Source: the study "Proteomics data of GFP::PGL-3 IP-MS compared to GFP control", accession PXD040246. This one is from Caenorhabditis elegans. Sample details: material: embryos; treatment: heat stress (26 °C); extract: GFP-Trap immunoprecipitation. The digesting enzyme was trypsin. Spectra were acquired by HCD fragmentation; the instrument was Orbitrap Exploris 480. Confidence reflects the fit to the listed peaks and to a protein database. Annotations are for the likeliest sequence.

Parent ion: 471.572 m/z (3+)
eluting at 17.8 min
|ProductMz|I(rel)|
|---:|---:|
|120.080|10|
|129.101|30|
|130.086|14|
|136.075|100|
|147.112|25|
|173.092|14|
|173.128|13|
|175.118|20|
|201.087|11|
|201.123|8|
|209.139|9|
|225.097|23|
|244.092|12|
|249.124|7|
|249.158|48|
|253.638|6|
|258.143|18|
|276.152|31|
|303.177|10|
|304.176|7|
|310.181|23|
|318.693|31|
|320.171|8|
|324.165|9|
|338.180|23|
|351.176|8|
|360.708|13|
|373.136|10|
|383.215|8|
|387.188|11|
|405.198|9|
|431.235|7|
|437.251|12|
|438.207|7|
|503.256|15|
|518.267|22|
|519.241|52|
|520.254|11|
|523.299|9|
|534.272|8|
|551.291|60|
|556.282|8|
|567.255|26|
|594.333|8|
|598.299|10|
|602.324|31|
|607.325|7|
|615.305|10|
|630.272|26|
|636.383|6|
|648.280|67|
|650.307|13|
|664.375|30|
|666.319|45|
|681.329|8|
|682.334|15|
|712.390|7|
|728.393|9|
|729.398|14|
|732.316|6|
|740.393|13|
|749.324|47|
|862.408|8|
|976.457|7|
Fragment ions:
mz,ion
147.112,y(1) +K
276.152,y(2) +E
405.198,y(3) +E
519.241,y(4) +N
648.280,y(5) +E
749.324,y(6) +T
862.408,y(7) +L
976.457,y(8) +N
650.307,y(11)++ +SHV
201.123,b(2) +LS
338.180,b(3) +H
437.251,b(4) +V
551.291,b(5) +N
664.375,b(6) +L
383.215,b(7)++ +T
129.101,y(1)-H2O
130.086,y(1)-NH3
258.143,y(2)-H2O
387.188,y(3)-H2O
630.272,y(5)-H2O
732.316,y(6)-NH3
320.171,b(3)-H2O
534.272,b(5)-NH3
173.128,a(2)
310.181,a(3)
523.299,a(5)
636.383,a(6)
225.097,int. SH
244.092,int. EN
324.165,int. SHV
351.176,int. HVN
373.136,int. ENE
438.207,int. SHVN
Suggested sequence: LSHVNLTENEEK, probability 99%
PTMs: none
Chemical formula: C59H97N17O23
Calculated monoisotopic mass: 1411.6943 Da
Bonds covered: 11 of 11
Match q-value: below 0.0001
Protein match: Xylosyltransferase sqv-6 (sqv-6, Q965Q8)
Residues: 610-621
Protein's organism: Caenorhabditis elegans
Residues whose order the peaks leave open: none